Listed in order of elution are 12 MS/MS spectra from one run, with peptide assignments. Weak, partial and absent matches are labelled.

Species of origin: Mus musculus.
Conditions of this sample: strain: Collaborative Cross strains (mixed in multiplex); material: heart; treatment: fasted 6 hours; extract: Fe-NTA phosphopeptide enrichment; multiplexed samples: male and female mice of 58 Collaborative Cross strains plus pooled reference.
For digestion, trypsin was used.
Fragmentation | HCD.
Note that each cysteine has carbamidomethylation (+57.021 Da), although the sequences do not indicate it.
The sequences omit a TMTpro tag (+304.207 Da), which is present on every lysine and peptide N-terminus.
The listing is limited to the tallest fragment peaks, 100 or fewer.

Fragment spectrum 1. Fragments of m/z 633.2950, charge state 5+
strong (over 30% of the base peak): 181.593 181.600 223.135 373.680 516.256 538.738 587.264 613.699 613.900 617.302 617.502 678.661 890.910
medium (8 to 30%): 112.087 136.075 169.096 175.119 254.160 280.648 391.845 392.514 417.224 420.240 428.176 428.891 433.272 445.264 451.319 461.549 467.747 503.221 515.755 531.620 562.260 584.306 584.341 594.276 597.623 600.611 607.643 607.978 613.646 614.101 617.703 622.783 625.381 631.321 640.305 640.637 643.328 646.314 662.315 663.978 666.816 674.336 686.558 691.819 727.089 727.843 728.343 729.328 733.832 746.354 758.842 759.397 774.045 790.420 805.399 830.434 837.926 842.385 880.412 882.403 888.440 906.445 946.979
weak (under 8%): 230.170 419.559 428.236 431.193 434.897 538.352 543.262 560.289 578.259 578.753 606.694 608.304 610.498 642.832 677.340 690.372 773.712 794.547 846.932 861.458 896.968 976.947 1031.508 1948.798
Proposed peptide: DGAERES(+79.97)PRPPAAAEAPAGSDGEDGGRR (firm, 99%)
Elemental formula: C118[13C]7H202N41[15N]2O51P
Bonds covered: 16 of 27
Organism: Mus musculus
Fragment matches: 112.087 R-NH3 immonium | 169.096 int PA | 175.119 y_1 | 223.135 y_4++ | 254.160 int PR | 280.648 y_5++ | 373.680 y_7++ | 391.845 y_12+++ | 417.224 b_5++ | 420.240 b_1 | 428.176 int PAGSD | 428.236 y_4-NH3 | 431.193 y_8++ | 445.264 y_4 | 461.549 b_9+++ | 503.221 y_10++ | 516.256 b_7-H3PO4++ | 538.738 y_11++ | 543.262 y_5-NH3 | 560.289 y_5 | 578.259 y_12-H2O++ | 578.753 y_12-NH3++ | 587.264 y_12++ | 594.276 y_19+++ | 613.699 parent-H3PO4^5 | 613.900 parent-H3PO4^5 iso1 | 614.101 parent-H3PO4^5 iso2 | 622.783 y_13++ | 640.305 b_15+++ | 640.637 b_15+++ iso1 | 642.832 b_9-H3PO4++ | 643.328 b_9-H3PO4++ iso1 | 646.314 y_20+++ | 663.978 b_16+++ | 677.340 b_4 | 678.661 y_21+++ | 691.819 b_9++ | 728.343 y_7-H2O | 729.328 y_7-NH3 | 746.354 y_7 | 842.385 y_18++ | 882.403 y_19-NH3++ | 890.910 y_19++ | 1031.508 b_7-H3PO4

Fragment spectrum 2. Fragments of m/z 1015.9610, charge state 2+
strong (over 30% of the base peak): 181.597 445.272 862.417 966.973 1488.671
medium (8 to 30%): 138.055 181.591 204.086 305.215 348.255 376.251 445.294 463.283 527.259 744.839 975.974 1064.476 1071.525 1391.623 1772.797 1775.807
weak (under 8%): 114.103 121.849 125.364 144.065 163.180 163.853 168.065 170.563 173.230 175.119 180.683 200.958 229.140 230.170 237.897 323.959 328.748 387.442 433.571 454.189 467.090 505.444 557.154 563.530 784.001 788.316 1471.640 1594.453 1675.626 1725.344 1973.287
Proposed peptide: AS(+79.97)PPTESDLQSQACR (good, 90%)
Elemental formula: C73[13C]7H133N22[15N]2O33PS
Bonds covered: 6 of 14
Organism: Mus musculus
Fragment matches: 175.119 y_1 | 305.215 intact tag | 348.255 a_1 | 376.251 b_1 | 445.272 b_2-H3PO4 | 744.839 y_13++ | 862.417 y_7 | 966.973 parent-H3PO4++ | 1064.476 y_9 | 1071.525 b_8-H3PO4 | 1391.623 y_12 | 1471.640 y_13-NH3 | 1488.671 y_13

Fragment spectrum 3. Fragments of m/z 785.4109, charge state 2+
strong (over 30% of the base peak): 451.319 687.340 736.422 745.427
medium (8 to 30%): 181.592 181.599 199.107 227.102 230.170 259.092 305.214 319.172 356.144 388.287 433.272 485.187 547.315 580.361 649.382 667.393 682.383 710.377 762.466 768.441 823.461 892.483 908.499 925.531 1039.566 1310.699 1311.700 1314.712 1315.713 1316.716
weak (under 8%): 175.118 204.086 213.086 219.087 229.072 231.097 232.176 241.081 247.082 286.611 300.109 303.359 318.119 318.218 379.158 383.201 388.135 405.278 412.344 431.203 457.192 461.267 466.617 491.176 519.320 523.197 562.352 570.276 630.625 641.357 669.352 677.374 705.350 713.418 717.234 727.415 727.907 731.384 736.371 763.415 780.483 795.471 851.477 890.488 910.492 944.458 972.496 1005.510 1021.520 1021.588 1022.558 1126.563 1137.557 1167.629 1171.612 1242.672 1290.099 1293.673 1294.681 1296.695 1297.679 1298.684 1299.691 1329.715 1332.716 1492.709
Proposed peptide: QNYLS(+79.97)EK (firm, 99%)
Elemental formula: C54[13C]14H111N12[15N]4O23P
Bonds covered: 6 of 6
Organism: Mus musculus
Fragment matches: 305.214 intact tag | 405.278 a_1 | 433.272 b_1 | 451.319 y_1 | 519.320 a_2 | 547.315 b_2 | 562.352 y_2-H2O | 580.361 y_2 | 649.382 y_3-H3PO4 | 682.383 a_3 | 710.377 b_3 | 736.422 parent-H3PO4++ | 762.466 y_4-H3PO4 | 795.471 a_4 | 823.461 b_4 | 892.483 b_5-H3PO4 | 925.531 y_5-H3PO4 | 1021.520 b_6-H3PO4 | 1039.566 y_6-H3PO4 | 1137.557 y_6

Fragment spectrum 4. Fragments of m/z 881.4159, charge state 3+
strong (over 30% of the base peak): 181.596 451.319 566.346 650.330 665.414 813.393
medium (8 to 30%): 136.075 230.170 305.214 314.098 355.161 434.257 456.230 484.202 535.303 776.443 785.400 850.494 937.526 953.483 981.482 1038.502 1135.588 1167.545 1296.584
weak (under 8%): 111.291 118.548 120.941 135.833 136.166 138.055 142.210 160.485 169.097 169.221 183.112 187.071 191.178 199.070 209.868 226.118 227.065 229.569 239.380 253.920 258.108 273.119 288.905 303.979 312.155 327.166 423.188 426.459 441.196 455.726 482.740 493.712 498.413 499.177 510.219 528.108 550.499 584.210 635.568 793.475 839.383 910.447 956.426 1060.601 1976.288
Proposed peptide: ETDYPAGEELS(+79.97)ESGQVDK (firm, 98%)
Elemental formula: C97[13C]14H175N22[15N]4O45P
Bonds covered: 15 of 17
Organism: Mus musculus
Fragment matches: 136.075 Y immonium | 169.097 int PA | 187.071 int GE | 226.118 int PAG | 258.108 int AGE | 273.119 int SGQ | 305.214 intact tag | 355.161 int PAGE | 434.257 b_1 | 451.319 y_1 | 484.202 int PAGEE | 535.303 b_2 | 566.346 y_2 | 650.330 b_3 | 665.414 y_3 | 776.443 y_4-NH3 | 785.400 a_4 | 793.475 y_4 | 813.393 b_4 | 850.494 y_5 | 910.447 b_5 | 937.526 y_6 | 953.483 a_6 | 981.482 b_6 | 1038.502 b_7 | 1135.588 y_8-H3PO4 | 1167.545 b_8 | 1296.584 b_9

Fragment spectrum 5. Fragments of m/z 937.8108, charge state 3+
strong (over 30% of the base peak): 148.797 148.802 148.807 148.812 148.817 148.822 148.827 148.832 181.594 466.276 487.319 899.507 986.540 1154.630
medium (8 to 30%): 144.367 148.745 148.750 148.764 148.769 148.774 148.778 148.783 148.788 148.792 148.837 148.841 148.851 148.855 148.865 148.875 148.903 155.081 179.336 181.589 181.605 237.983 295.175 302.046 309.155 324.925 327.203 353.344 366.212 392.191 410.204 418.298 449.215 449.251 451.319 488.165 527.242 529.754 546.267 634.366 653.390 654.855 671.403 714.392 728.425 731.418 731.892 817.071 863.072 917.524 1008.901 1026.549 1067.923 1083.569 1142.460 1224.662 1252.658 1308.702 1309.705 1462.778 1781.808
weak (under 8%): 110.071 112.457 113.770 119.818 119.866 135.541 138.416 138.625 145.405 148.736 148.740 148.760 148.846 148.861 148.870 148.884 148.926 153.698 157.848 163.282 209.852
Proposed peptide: IS(+79.97)PSGPGGSGPAPGPGPASPAPPAPPPR (good, 85%); else ISPS(+79.97)GPGGSGPAPGPGPASPAPPAPPPR (speculative, 10%)
The site of the modification is ambiguous.
Elemental formula: C116[13C]7H193N32[15N]2O39P
Bonds covered: 9 of 27
Organism: Mus musculus
Fragment matches (first sequence): 309.155 int PGPG | 366.212 y_7++ | 410.204 int PGPAS | 418.298 b_1 | 449.251 y_4-NH3 | 466.276 y_4 | 487.319 b_2-H3PO4 | 634.366 y_6 | 654.855 y_14++ | 671.403 b_4-H3PO4 | 714.392 y_7-NH3 | 728.425 b_5-H3PO4 | 731.418 y_7 | 731.892 y_16++ | 899.507 y_9 | 986.540 y_10 | 1026.549 b_9-H3PO4 | 1083.569 b_10-H3PO4 | 1154.630 y_12 | 1308.702 y_14 | 1309.705 y_14 iso1 | 1462.778 y_16

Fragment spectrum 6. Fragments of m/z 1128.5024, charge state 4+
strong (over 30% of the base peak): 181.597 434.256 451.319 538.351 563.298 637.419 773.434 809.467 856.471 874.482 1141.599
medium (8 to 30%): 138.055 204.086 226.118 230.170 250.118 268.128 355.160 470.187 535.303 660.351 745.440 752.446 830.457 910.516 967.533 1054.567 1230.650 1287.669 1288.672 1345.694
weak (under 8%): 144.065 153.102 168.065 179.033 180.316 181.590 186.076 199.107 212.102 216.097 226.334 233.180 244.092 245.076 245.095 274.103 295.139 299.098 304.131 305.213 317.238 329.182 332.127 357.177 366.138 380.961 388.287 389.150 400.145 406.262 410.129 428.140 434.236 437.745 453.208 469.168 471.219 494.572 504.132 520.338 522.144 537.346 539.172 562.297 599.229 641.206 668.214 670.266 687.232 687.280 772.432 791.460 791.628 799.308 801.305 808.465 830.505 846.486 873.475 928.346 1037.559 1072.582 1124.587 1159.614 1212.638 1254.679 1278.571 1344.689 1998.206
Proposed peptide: EEPITPTSAGGPM(+15.99)S(+79.97)PQEDEAEEESDNELSSGTGDVSK (fair, 80%); else EEPITPTSAGGPM(+15.99)SPQEDEAEEES(+79.97)DNELSSGTGDVSK (speculative, 15%)
The site of the modification is ambiguous.
Organism: Mus musculus
Fragment matches (first sequence): 199.107 int TP | 212.102 int GGP | 216.097 int SAG | 226.118 int PQ | 244.092 int NE | 245.076 int ED | 245.095 int PM(+15.99) | 274.103 int TGD | 305.213 intact tag | 355.160 int PQE | 357.177 int NEL | 406.262 a_1 | 434.256 b_1 | 451.319 y_1 | 470.187 int PQED | 471.219 int PTSAGG | 520.338 y_2-H2O | 535.303 a_2 | 538.351 y_2 | 562.297 y_9-H2O++ | 563.298 b_2 | 599.229 int PQEDE | 637.419 y_3 | 660.351 b_3 | 670.266 int PQEDEA | 745.440 a_4 | 752.446 y_4 | 773.434 b_4 | 791.460 y_5-H2O | 809.467 y_5 | 846.486 a_5 | 856.471 b_5-H2O | 874.482 b_5 | 910.516 y_6 | 967.533 y_7 | 1054.567 y_8 | 1072.582 b_7 | 1141.599 y_9 | 1159.614 b_8 | 1212.638 b_9-H2O | 1230.650 b_9 | 1254.679 y_10 | 1287.669 b_10 | 1288.672 b_10 iso1 | 1344.689 b_11 | 1345.694 b_11 iso1

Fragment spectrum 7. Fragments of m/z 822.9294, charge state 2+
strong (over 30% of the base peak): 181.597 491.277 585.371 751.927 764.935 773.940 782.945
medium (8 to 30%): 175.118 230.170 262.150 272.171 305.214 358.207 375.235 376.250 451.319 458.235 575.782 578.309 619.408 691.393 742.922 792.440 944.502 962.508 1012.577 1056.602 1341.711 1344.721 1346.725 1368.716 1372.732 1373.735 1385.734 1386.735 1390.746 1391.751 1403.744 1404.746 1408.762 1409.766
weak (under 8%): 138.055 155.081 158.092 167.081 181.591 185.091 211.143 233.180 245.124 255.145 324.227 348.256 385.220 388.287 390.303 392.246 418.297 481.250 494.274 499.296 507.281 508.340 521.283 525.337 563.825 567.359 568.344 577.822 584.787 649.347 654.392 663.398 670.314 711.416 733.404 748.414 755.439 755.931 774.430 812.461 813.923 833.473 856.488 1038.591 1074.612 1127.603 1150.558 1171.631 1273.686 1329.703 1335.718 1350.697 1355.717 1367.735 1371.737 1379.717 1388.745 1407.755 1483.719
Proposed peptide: ADSLTTS(+79.97)PILSR (firm, 98%)
Elemental formula: C61[13C]7H119N16[15N]2O26P
Bonds covered: 9 of 11
Organism: Mus musculus
Fragment matches: 158.092 y_1-NH3 | 175.118 y_1 | 245.124 y_2-NH3 | 262.150 y_2 | 305.214 intact tag | 324.227 int PIL | 348.256 a_1 | 358.207 y_3-NH3 | 375.235 y_3 | 376.250 b_1 | 491.277 b_2 | 567.359 y_5-H2O | 568.344 y_5-NH3 | 578.309 b_3 | 585.371 y_5 | 654.392 y_6-H3PO4 | 663.398 a_4 | 691.393 b_4 | 755.439 y_7-H3PO4 | 773.940 parent-H3PO4++ | 774.430 b_5-H2O | 792.440 b_5 | 813.923 parent-H2O++ | 856.488 y_8-H3PO4 | 962.508 b_7-H3PO4 | 1056.602 y_10-H3PO4 | 1171.631 y_11-H3PO4

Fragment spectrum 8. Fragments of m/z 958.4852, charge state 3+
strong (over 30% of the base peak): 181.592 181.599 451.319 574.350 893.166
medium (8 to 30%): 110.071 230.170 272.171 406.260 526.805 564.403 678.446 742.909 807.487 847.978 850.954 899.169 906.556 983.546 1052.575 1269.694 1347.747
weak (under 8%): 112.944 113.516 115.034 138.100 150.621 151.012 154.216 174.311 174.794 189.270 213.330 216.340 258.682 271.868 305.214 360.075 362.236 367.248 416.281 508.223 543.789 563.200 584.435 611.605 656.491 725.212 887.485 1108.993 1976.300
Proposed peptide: TVS(+79.97)PGSVS(+79.97)PIHGQGQAVENLK (fair, 75%); else TVS(+79.97)PGS(+79.97)VSPIHGQGQAVENLK (speculative, 20%)
The site of the modification is ambiguous.
Fragment matches (first sequence): 110.071 H immonium | 305.214 intact tag | 406.260 b_1 | 451.319 y_1 | 564.403 y_2 | 574.350 b_3-H3PO4 | 678.446 y_3 | 742.909 y_11++ | 807.487 y_4 | 847.978 y_13++ | 906.556 y_5 | 1052.575 y_18-H3PO4++ | 1347.747 y_10

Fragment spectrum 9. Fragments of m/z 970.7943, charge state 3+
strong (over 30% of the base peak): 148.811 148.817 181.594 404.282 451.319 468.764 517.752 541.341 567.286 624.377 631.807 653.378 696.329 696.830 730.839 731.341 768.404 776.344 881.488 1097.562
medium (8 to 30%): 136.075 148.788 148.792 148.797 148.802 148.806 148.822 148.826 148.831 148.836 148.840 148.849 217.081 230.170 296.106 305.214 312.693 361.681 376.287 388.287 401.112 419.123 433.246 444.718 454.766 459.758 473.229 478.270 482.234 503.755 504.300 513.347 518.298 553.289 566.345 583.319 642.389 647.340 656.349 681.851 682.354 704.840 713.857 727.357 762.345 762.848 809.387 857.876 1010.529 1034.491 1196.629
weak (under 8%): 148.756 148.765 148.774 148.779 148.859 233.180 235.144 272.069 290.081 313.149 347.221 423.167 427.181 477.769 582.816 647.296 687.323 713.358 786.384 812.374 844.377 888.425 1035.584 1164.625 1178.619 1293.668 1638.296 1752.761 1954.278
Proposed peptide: VHT(+79.97)PSGAVEECYVSELDSDK (good, 85%); else VHTPS(+79.97)GAVEECYVSELDSDK (speculative, 10%)
The site of the modification is ambiguous.
Elemental formula: C109[13C]14H195N26[15N]4O46PS
Bonds covered: 17 of 19
Organism: Mus musculus
Fragment matches (first sequence): 136.075 Y immonium | 217.081 int SE | 272.069 int EC-H2O | 290.081 int EC | 305.214 intact tag | 312.693 b_3-H3PO4++ | 313.149 int PSGA | 361.681 b_3++ | 376.287 a_1 | 401.112 int EEC-H2O | 404.282 b_1 | 419.123 int EEC | 423.167 int CYV | 433.246 b_6-H3PO4++ | 444.718 b_5-H2O++ | 451.319 y_1 | 468.764 b_7-H3PO4++ | 473.229 b_6-H2O++ | 482.234 b_6++ | 513.347 a_2 | 517.752 b_7++ | 518.298 b_8-H3PO4++ | 541.341 b_2 | 566.345 y_2 | 567.286 b_8++ | 582.816 b_9-H3PO4++ | 624.377 b_3-H3PO4 | 631.807 b_9++ | 647.340 b_10-H3PO4++ | 653.378 y_3 | 687.323 b_10-H2O++ | 696.329 b_10++ | 696.830 b_10++ iso1 | 727.357 b_11-H3PO4++ | 768.404 y_4 | 776.344 b_11++ | 857.876 b_12++ | 881.488 y_5 | 888.425 b_5-H2O | 1010.529 y_6 | 1034.491 b_7 | 1035.584 b_8-H3PO4 | 1097.562 y_7 | 1164.625 b_9-H3PO4 | 1178.619 y_8-H2O | 1196.629 y_8 | 1293.668 b_10-H3PO4

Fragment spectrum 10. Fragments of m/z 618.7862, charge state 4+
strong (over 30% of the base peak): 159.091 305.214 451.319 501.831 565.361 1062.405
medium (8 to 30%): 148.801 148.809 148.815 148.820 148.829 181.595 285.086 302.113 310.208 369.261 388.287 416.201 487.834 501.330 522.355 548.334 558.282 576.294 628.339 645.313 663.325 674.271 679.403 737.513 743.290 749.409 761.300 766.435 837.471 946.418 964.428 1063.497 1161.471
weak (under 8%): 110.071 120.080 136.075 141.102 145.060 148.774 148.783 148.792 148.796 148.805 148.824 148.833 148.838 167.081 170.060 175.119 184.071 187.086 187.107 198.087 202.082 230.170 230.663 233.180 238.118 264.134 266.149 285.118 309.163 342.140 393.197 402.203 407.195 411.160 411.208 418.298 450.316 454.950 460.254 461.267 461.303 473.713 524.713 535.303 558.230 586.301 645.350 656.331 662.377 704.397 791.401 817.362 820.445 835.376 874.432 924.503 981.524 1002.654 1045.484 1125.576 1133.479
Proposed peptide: SS(+79.97)DSWDVWGSGSASNNK (tentative, 60%); else S(+79.97)SDSWDVWGSGSASNNK (speculative, 35%)
The site of the modification is ambiguous.
Organism: Mus musculus
Fragment matches (first sequence): 145.060 int GS | 159.091 W immonium | 184.071 int SN-H2O | 202.082 int SN | 302.113 int WD | 305.214 intact tag | 451.319 y_1 | 461.267 b_2-H3PO4 | 548.334 y_2-NH3 | 565.361 y_2 | 576.294 b_3-H3PO4 | 656.331 y_10++ | 662.377 y_3-NH3 | 663.325 b_4-H3PO4 | 674.271 b_3 | 679.403 y_3 | 743.290 b_4-H2O | 749.409 y_4-NH3 | 761.300 b_4 | 766.435 y_4 | 820.445 y_5-NH3 | 837.471 y_5 | 924.503 y_6 | 964.428 b_6-H3PO4 | 981.524 y_7 | 1062.405 b_6 | 1063.497 b_7-H3PO4 | 1125.576 y_9 | 1133.479 a_7 | 1161.471 b_7

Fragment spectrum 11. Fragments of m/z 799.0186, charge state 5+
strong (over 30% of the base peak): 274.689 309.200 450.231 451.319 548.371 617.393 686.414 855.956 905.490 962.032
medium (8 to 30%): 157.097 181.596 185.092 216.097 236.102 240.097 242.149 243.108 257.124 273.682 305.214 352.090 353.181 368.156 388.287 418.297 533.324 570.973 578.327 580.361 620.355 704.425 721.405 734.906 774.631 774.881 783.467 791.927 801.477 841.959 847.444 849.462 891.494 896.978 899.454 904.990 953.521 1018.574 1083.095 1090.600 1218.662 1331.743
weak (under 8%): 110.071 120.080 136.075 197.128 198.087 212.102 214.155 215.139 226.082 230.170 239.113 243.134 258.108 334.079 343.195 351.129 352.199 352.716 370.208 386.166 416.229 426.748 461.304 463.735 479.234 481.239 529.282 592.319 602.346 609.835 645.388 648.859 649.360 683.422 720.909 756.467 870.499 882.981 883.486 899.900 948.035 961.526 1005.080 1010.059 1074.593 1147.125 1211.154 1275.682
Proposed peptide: LDSTQLQQLHNQVLLEQQQLQNTSPSS(+79.97)PK (firm, 99%)
Elemental formula: C156[13C]14H283N44[15N]4O59P
Bonds covered: 20 of 28
Organism: Mus musculus
Fragment matches: 110.071 H immonium | 157.097 int SP-CO | 185.092 int SP | 198.087 int NT-H2O | 214.155 int QL-CO | 215.139 int LE-CO | 216.097 int NT | 240.097 int EQ-H2O | 242.149 int QL | 243.108 int NQ | 243.134 int LE | 257.124 int QQ | 258.108 int EQ | 274.689 y_2++ | 305.214 intact tag | 309.200 y_3-H3PO4++ | 334.079 int PSS(+79.97)-H2O | 343.195 int TQL | 352.090 int PSS(+79.97) | 352.716 y_4-H3PO4++ | 368.156 int EQQ-H2O | 370.208 int QLQ | 386.166 int EQQ | 418.297 b_1 | 450.231 y_5++ | 451.319 y_1 | 479.234 int HNQV | 533.324 b_2 | 548.371 y_2 | 602.346 b_3-H2O | 617.393 y_3-H3PO4 | 620.355 b_3 | 704.425 y_4-H3PO4 | 721.405 b_4 | 734.906 b_10++ | 791.927 b_11++ | 801.477 y_5-H3PO4 | 847.444 b_12-NH3++ | 849.462 b_5 | 855.956 b_12++ | 896.978 b_13-NH3++ | 899.454 y_5 | 905.490 b_13++ | 953.521 b_14-NH3++ | 962.032 b_14++ | 1010.059 b_15-NH3++ | 1018.574 b_15++ | 1083.095 b_16++ | 1090.600 b_7 | 1147.125 b_17++ | 1211.154 b_18++ | 1218.662 b_8 | 1331.743 b_9

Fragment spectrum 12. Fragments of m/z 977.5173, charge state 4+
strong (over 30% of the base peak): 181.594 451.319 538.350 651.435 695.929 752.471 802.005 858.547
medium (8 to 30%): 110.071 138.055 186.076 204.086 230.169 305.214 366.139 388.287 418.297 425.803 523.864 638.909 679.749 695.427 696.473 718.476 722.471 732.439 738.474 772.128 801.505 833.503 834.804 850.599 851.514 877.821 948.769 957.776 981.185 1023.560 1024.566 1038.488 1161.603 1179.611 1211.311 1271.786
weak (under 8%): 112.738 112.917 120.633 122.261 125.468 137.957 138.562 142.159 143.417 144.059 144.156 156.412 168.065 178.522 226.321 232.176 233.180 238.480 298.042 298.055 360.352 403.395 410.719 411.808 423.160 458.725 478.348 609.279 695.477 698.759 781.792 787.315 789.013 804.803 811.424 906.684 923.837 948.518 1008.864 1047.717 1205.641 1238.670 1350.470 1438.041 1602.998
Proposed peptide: IKPVTENLVLPSHTGFCQSS(+79.97)GDEALSK (tentative, 40%); else IKPVTENLVLPSHTGFCQS(+79.97)SGDEALSK (speculative, 30%); else IKPVTENLVLPS(+79.97)HTGFCQSSGDEALSK (speculative, 15%); else IKPVTENLVLPSHT(+79.97)GFCQSSGDEALSK (speculative, 10%)
The site of the modification is ambiguous.
Organism: Mus musculus
Fragment matches (first sequence): 110.071 H immonium | 305.214 intact tag | 418.297 b_1 | 425.803 b_2++ | 451.319 y_1 | 523.864 b_4++ | 538.350 y_2 | 638.909 b_6++ | 651.435 y_3 | 679.749 b_13+++ | 695.929 b_7++ | 722.471 y_4 | 732.439 b_15+++ | 752.471 b_8++ | 802.005 b_9++ | 833.503 y_5-H2O | 834.804 b_17+++ | 850.599 b_2 | 851.514 y_5 | 858.547 b_10++ | 1023.560 y_7 | 1024.566 y_7 iso1 | 1179.611 y_9-H3PO4 | 1602.998 b_9